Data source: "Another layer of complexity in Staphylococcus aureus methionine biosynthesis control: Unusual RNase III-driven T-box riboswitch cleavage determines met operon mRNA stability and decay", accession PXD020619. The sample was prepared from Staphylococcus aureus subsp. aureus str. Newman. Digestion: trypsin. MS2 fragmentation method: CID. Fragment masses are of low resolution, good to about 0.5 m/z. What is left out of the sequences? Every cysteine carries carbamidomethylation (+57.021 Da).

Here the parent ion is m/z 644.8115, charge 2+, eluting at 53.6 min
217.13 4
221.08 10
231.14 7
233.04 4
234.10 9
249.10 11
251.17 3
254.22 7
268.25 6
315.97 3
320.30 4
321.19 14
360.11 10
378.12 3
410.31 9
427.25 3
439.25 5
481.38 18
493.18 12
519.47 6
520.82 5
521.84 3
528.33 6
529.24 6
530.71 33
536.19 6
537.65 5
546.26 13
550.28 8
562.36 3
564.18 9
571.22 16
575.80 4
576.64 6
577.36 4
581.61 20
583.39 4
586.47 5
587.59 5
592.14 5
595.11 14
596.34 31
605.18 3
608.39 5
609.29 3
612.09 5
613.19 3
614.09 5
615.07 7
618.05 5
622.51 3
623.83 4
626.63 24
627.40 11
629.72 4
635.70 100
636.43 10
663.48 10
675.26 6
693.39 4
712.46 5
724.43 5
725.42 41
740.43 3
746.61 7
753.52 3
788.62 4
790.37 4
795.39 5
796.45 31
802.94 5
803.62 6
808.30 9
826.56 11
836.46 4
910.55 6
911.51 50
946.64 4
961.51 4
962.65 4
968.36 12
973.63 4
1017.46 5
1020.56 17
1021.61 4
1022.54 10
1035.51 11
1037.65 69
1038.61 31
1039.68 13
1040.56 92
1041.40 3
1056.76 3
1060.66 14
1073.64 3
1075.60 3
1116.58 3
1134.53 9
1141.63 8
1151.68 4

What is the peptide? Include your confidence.
FTEDAEDAGVVK(+8.01) - very strong

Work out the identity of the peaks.
254.22 = y2 +VK(+8.01); 410.31 = y4 +GV; 481.38 = y5 +A; 596.34 = y6 +D; 725.42 = y7 +E; 796.45 = y8 +A; 911.51 = y9 +D; 1040.56 = y10 +E; 1141.63 = y11 +T; 571.22 = y11++; 249.10 = b2 +FT; 378.12 = b3 +E; 493.18 = b4 +D; 564.18 = b5 +A; 693.39 = b6 +E; 808.30 = b7 +D; 1035.51 = b10 +AGV; 1134.53 = b11 +V; 1022.54 = y10-H2O; 231.14 = b2-H2O; 360.11 = b3-H2O; 546.26 = b5-H2O; 675.26 = b6-H2O; 790.37 = b7-H2O; 1017.46 = b10-H2O; 1116.58 = b11-H2O; 221.08 = a2; 536.19 = a5; 635.70 = precursor-H2O++; 1041.40 = y10 13C

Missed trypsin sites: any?
No missed sites.

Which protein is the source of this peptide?
Aminoacyltransferase FemA (femA, P0A0A5), residues 370 to 381 (other genes whose proteins hold it: 3).

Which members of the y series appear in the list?
y2, y4, y5, y6, y7, y8, y9, y10 and y11.